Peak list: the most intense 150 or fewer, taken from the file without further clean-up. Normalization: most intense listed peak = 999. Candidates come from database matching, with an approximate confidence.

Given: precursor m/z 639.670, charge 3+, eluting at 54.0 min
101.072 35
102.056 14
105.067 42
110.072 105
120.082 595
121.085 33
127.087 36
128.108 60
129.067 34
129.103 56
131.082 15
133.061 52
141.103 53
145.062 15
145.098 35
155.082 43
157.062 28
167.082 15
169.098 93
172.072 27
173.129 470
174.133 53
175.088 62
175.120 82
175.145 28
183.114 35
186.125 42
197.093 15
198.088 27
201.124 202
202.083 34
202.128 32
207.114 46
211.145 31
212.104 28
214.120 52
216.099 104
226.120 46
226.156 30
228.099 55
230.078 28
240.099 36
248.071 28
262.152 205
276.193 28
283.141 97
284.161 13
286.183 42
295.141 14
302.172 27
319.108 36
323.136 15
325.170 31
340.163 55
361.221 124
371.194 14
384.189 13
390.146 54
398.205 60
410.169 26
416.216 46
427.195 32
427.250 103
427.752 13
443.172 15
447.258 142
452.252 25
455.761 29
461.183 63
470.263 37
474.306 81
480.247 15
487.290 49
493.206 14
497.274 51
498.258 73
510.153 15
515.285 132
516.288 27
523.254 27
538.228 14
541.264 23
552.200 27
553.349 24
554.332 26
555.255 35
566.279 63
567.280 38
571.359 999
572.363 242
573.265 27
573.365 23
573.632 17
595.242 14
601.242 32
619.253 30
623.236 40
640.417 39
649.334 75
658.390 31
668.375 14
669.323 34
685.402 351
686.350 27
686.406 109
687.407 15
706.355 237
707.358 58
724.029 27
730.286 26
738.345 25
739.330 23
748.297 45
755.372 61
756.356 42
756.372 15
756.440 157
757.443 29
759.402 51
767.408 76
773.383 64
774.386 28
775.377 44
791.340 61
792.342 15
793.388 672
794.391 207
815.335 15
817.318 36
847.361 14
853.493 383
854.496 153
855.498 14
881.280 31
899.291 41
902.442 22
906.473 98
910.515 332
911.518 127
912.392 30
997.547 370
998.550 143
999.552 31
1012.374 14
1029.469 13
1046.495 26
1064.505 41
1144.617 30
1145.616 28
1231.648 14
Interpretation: SLTNVGNSFSGPANPLVSR
Certainty: 0.99
Chemical formula: C82H133N25O28
Monoisotopic mass: 1915.9752 Da
Bond coverage: 16 of 18
From protein: Zinc finger MYM-type protein 2 (ZMYM2, Q9UBW7)
Neutral mass: 1915.988 Da
Residues whose order the peaks leave open: S1-L2, G6-N7
Ions assigned: 120.082 [imm F], 121.085 [imm F 13C], 127.087 [internal GP-CO], 141.103 [internal PA-CO], 145.062 [internal SG], 155.082 [internal GP], 169.098 [internal PA], 172.072 [internal GN], 173.129 [a2], 174.133 [a2 13C], 175.120 [y1], 183.114 [b2-H2O], 186.125 [internal NV-CO], 198.088 [internal TN-H2O], 201.124 [b2], 202.083 [internal NS], 202.128 [b2 13C], 211.145 [internal PL], 212.104 [internal NP], 214.120 [internal NV], 216.099 [internal TN], 226.120 [internal GPA], 262.152 [y2], 283.141 [internal PAN], 284.161 [b3-H2O], 286.183 [y5++], 302.172 [b3], 340.163 [internal GPAN], 361.221 [y3], 398.205 [b4-H2O], 416.216 [b4], 427.250 [y8++], 427.752 [y8++ 13C], 455.761 [y9++], 474.306 [y4], 487.290 [a5], 497.274 [b5-H2O], 498.258 [b5-NH3], 515.285 [b5], 516.288 [b5 13C], 553.349 [y5-H2O], 554.332 [y5-NH3], 571.359 [y5], 572.363 [y5 13C], 573.365 [y5 13C2], 668.375 [y6-NH3], 669.323 [b7-NH3], 685.402 [y6], 686.350 [b7], 686.406 [y6 13C], 687.407 [y6 13C2], 755.372 [b8-H2O], 756.356 [b8-NH3], 756.372 [b8-H2O 13C], 756.440 [y7], 757.443 [y7 13C], 773.383 [b8], 774.386 [b8 13C], 853.493 [y8], 854.496 [y8 13C], 855.498 [y8 13C2], 902.442 [b9-H2O], 906.473 [y18-H2O++], 910.515 [y9], 911.518 [y9 13C], 997.547 [y10], 998.550 [y10 13C], 999.552 [y10 13C2], 1046.495 [b11-H2O], 1064.505 [b11], 1144.617 [y11], 1145.616 [y11 13C], 1231.648 [y12]

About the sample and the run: The sample derives from Homo sapiens. The sample: strain: U2OS; material: cells; method: Q Exactive HF; fraction: F4. MS/MS fragmentation: HCD.